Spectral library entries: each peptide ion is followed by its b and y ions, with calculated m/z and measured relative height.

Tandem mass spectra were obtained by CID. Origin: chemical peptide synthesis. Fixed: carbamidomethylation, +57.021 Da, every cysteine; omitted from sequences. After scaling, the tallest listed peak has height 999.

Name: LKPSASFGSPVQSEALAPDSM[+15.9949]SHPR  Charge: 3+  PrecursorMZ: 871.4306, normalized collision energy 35
[
1. 942.41|999 y8
2. 1013.45|217 y9
3. 1059.01|195 b21++
4. 471.71|174 y8++
5. 1014.98|174 y19++
6. 835.94|109 b17++
7. 730.33|87 y6
8. 941.44|87 y18++
9. 1094.01|87 y21++
10. 1171.06|87 b23++
11. 507.23|65 y9++
12. 731.41|65 b7
13. 912.93|65 y17++
14. 1126.53|65 y10
15. 1137.53|65 y22++
16. 272.17|43 y2
17. 743.88|43 b15++
18. 771.35|43 y14++
19. 1197.57|43 y11
20. 599.29|22 y11++
21. 707.33|22 y13++
22. 845.36|22 y7
23. 1199.64|22 b12
]

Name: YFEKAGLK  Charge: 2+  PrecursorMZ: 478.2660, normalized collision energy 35
[
1. 645.39|999 y6
2. 396.73|280 y7++
3. 311.14|220 b2
4. 792.46|190 y7
5. 516.35|180 y5
6. 388.26|120 y4
7. 809.42|120 b7
8. 317.22|50 y3
9. 440.18|50 b3
10. 147.11|30 y1
11. 568.28|20 b4
12. 639.31|20 b5
13. 260.20|10 y2
14. 696.34|10 b6
]

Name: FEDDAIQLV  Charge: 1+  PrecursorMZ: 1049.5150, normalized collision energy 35
[
1. 932.44|999 b8
2. 819.35|350 b7
3. 691.29|290 b6
4. 578.21|50 b5
5. 507.17|40 b4
6. 359.23|30 y3
7. 392.15|30 b3
8. 543.35|30 y5
9. 773.40|20 y7
10. 472.31|10 y4
]